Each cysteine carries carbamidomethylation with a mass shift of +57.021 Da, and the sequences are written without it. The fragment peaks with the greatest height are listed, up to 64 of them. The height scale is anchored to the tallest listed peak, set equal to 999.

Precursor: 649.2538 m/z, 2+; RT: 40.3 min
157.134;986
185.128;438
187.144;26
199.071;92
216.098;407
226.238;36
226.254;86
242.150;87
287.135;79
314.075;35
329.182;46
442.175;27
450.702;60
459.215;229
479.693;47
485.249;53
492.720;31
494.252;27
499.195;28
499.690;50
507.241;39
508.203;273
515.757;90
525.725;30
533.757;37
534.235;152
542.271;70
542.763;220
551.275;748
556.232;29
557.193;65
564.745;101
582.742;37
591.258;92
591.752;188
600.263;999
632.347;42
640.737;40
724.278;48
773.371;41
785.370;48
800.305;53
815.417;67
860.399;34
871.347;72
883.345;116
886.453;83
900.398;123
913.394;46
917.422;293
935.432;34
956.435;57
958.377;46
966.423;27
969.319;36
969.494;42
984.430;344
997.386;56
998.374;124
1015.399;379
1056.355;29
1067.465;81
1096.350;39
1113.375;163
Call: ALGSFRS(+79.97)NAT(+79.97)N
Estimated probability: 99%
Calculated mass: 1296.4901 Da | Cleavages seen: 6 of 10
Interpreted peaks:
314.075: y2
969.319: y7
1056.355: y8
1113.375: y9
557.193: y9^2
185.128: b2
242.150: b3
329.182: b4
632.347: b6
913.394: b8
984.430: b9
492.720: b9^2
216.098: y2-H3PO4
287.135: y3-H3PO4
724.278: y6-H3PO4
871.347: y7-H3PO4
958.377: y8-H3PO4
479.693: y8-H3PO4^2
1015.399: y9-H3PO4
1096.350: y9-NH3
508.203: y9-H3PO4^2
564.745: y10-H3PO4^2
815.417: b8-H3PO4
886.453: b9-H3PO4
966.423: b9-H2O
1067.465: b10-H3PO4
534.235: b10-H3PO4^2
157.134: a2
956.435: a9
600.263: precursor-H3PO4^2
640.737: precursor-NH3^2

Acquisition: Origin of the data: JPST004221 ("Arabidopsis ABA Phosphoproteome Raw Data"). organism=Arabidopsis thaliana. Phosphopeptides enriched by HAMMOC (hydroxy acid-modified metal oxide chromatography); label-free quantification by data-dependent acquisition on a Q Exactive. Sample conditions: strain: Col-0; genotype: wild type; material: shoot; treatment: abscisic acid (ABA); dose: 50 µM; time: 90 min; extract: phosphopeptide enrichment (HAMMOC). Proteins were cut into peptides with trypsin. Mass spectrometer: Q Exactive. Fragmentation method: HCD.